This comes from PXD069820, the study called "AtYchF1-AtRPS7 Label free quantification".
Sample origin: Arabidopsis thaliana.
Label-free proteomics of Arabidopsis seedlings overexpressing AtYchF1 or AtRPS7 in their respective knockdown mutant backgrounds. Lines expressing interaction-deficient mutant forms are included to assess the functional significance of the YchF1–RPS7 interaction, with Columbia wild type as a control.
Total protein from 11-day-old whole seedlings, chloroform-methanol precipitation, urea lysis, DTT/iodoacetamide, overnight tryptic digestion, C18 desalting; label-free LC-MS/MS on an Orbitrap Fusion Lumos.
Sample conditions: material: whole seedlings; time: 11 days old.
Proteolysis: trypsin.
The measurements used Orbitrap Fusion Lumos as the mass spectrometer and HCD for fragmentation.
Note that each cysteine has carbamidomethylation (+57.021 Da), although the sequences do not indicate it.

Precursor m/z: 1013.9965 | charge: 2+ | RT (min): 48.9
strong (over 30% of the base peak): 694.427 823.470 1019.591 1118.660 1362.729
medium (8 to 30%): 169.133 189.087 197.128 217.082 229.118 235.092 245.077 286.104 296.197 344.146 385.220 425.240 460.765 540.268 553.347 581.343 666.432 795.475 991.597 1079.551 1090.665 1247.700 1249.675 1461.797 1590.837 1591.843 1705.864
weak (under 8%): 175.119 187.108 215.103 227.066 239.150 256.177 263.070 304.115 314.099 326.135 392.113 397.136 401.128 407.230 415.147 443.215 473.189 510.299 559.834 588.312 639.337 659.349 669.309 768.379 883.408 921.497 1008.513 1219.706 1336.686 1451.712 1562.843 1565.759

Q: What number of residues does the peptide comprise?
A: 18 amino acid residues.

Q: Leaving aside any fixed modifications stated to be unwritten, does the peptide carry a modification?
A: None.

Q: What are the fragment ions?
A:
235.092: y2
256.177: b2
385.220: b3
581.343: b5
694.427: b6
823.470: b7
1019.591: b9
510.299: b9^2
1118.660: b10
559.834: b10^2
1247.700: b11
1362.729: b12
1461.797: b13
1590.837: b14
1705.864: b15
217.082: y2-H2O
304.115: y3-H2O
239.150: b2-NH3
553.347: a5
666.432: a6
795.475: a7
991.597: a9
1090.665: a10
1219.706: a11
1562.843: a14
169.133: int PV-CO
187.108: int DV-CO
189.087: int ST
197.128: int PV
215.103: int DV
227.066: int ED-H2O
229.118: int VE
245.077: int ED
296.197: int PVV
326.135: int VED-H2O
344.146: int VED
425.240: int EPVV
443.215: int VVED
473.189: int EDVE
540.268: int PVVED
639.337: int PVVEDV
1591.843: b14 iso1

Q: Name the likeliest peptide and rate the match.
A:
* VREPVIEPVVEDVEDSTD, probability 0.99

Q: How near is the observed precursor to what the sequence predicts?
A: Against the calculated m/z of 1013.9944, the error is +2.1 ppm.

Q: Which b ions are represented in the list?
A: b2, b3, b5, b6, b7, b9, b10, b11, b12, b13, b14 and b15.